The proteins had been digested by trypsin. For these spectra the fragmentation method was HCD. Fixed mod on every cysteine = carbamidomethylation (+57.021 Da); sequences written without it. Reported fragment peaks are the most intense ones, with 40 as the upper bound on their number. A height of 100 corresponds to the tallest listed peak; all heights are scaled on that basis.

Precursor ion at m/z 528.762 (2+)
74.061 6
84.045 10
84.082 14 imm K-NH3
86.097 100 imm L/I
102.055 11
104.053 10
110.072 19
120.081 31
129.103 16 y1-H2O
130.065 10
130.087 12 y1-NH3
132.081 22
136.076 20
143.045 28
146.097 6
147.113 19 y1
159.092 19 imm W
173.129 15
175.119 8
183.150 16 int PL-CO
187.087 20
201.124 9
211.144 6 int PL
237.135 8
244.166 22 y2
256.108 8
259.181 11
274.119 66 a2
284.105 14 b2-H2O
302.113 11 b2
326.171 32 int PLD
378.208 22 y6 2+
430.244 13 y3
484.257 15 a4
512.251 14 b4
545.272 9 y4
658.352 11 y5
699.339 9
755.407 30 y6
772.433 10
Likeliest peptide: DWPLDWPK 99%
Mods: none; Elemental formula: C52H69N11O13; Monoisotopic mass: 1055.5076 Da; Intensity explained: 63%